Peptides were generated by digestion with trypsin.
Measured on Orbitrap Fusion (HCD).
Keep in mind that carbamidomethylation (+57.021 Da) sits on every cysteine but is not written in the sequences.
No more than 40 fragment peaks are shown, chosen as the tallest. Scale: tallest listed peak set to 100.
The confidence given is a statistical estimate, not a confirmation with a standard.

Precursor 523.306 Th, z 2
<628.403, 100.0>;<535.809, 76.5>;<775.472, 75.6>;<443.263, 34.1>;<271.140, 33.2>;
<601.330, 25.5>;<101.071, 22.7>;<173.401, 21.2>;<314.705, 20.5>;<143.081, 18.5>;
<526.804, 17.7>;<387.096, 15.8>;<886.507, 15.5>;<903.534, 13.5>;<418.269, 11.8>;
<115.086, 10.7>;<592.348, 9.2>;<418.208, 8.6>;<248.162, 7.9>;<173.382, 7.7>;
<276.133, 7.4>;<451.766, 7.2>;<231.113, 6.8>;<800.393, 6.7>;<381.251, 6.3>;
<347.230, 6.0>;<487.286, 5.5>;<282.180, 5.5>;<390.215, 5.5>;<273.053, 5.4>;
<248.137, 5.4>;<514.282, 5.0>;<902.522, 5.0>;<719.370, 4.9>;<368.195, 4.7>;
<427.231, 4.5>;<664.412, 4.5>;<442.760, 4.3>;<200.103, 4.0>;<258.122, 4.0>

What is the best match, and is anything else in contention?
AAQFPIAVTK
Conf.: secure, 99%

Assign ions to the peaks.
101.071 is immonium Q | 115.086 is a2 | 143.081 is b2 | 200.103 is int(AQ) | 248.162 is y2 | 271.140 is b3 | 276.133 is int(QF) | 282.180 is int(PIA) | 314.705 is y6²⁺ | 347.230 is y3 | 381.251 is int(PIAV) | 390.215 is a4 | 418.208 is b4 | 418.269 is y4 | 443.263 is y8-H2O²⁺ | 628.403 is y6 | 775.472 is y7 | 886.507 is y8-NH3 | 903.534 is y8